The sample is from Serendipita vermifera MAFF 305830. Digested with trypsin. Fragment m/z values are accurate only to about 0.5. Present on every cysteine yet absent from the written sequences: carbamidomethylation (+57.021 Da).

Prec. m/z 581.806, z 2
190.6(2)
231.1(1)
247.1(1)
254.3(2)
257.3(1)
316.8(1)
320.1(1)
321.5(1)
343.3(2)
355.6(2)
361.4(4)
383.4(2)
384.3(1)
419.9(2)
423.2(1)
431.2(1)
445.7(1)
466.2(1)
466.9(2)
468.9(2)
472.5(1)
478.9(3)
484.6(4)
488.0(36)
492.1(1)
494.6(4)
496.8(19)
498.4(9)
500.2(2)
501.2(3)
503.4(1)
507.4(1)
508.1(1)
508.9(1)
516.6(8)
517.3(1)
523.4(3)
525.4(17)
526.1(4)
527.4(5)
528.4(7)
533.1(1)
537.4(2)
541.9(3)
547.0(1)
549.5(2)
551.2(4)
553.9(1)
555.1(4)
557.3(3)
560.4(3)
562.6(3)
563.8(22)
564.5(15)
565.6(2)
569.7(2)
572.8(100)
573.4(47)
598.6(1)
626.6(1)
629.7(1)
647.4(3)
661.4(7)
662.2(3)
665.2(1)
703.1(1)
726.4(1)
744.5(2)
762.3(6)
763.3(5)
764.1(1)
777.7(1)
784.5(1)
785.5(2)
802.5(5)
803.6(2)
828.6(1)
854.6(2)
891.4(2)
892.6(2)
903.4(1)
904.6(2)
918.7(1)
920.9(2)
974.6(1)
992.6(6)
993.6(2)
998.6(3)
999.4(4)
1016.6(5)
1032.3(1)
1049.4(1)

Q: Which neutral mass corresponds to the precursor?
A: The m/z less the proton mass (1.00728), all multiplied by 2, is 1161.597 Da.

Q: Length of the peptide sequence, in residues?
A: It contains 10 residues.

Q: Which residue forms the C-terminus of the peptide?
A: That is lysine (K).

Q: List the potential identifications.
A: IGTETYHTLK, confident

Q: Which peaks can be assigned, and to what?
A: 572.8 is p-H2O^2 | 488.0 is y8-H2O^2 | 496.8 is y8^2 | 525.4 is y9^2 | 498.4 is y4 | 516.6 is y9-H2O^2 | 661.4 is y5 | 992.6 is y8 | 802.5 is b7 | 1016.6 is b9 | 361.4 is y3 | 647.4 is b6-H2O | 998.6 is b9-H2O | 803.6 is b7 isotope | 993.6 is y8 isotope

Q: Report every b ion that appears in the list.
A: b7 and b9.